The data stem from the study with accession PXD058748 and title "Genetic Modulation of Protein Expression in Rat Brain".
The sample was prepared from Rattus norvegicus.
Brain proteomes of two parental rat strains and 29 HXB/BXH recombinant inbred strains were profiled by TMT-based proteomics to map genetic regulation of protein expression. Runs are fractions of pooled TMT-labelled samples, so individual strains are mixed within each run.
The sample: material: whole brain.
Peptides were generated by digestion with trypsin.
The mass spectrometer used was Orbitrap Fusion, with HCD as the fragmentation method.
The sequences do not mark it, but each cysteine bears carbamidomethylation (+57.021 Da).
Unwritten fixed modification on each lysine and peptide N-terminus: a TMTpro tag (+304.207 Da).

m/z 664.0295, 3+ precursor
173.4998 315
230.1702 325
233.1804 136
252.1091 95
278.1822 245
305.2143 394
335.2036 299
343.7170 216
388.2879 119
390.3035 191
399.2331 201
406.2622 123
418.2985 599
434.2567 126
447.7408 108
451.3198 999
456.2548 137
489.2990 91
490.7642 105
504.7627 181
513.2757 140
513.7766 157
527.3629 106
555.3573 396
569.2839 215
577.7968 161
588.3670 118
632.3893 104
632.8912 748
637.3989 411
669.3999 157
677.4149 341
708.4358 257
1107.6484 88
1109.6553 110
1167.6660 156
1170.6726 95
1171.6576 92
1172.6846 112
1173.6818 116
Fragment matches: {"451.3198": "y1 +K", "637.3989": "y2 +W", "708.4358": "y3 +A", "418.2985": "b1 +I", "555.3573": "b2 +H", "278.1822": "b2^2", "669.3999": "b3 +N", "335.2036": "b3^2", "399.2331": "b4^2 +Q", "456.2548": "b5^2 +N", "513.2757": "b6^2 +N", "577.7968": "b7^2 +E", "447.7408": "b5-17^2", "504.7627": "b6-17^2", "569.2839": "b7-17^2", "390.3035": "a1", "527.3629": "a2", "252.1091": "internal HN", "305.2143": "intact tag", "513.7766": "b6^2 M+1"}
Interpretation: IHNQNNEQAWK (prob. 99%)
Modifications: only the fixed ones; Share of listed intensity explained: 60%; Organism: Rattus norvegicus; Precursor neutral mass: 1989.067 Da